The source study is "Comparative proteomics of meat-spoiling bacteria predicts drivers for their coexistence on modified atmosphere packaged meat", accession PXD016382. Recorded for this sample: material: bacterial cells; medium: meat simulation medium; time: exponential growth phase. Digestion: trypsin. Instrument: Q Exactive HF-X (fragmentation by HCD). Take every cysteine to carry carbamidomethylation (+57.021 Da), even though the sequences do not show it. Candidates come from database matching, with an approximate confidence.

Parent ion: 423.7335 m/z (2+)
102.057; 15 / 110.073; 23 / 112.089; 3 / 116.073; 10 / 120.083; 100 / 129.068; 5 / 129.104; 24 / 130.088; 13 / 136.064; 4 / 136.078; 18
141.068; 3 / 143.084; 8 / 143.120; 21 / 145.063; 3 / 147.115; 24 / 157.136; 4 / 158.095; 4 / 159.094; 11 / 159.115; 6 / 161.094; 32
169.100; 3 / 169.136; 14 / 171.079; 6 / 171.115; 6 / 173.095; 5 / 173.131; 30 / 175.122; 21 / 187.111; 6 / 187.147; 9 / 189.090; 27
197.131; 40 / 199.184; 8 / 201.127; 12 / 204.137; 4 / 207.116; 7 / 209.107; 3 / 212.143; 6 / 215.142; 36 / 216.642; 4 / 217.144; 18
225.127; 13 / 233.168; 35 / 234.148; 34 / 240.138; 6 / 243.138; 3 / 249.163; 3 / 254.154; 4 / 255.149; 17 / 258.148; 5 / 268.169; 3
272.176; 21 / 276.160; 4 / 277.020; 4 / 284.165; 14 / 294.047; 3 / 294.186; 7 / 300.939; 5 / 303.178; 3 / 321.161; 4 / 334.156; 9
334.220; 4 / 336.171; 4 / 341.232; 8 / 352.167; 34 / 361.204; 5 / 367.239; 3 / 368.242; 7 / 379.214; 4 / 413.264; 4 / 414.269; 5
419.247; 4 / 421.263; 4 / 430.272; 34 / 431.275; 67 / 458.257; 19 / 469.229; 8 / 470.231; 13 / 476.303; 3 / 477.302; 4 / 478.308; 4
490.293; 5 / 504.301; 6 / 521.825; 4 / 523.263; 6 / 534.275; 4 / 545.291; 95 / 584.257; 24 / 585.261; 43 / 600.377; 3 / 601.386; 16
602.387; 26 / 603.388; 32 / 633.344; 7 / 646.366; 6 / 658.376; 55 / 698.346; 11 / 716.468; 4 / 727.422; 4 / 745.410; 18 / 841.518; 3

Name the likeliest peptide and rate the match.
TSISWPR (confidence 99%)

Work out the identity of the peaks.
y4 545.291, y5 658.376, a2 161.094, b2 189.090, y2 272.176, y1 175.122, y3 458.257, y6 745.410, y2-NH3 255.149, b3-H2O 284.165, imm. W 159.094, b2-H2O 171.079, y1-NH3 158.095, imm. R-NH3 112.089

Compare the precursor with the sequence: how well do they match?
+15.2 ppm, based on a calculated m/z of 423.7271.

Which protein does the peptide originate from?
6-phospho-beta-glucosidase (CNY62_04775, A0A1D2KK68, Brochothrix thermosphacta), residues 91 to 97 (not unique: other genes encoding it, 1).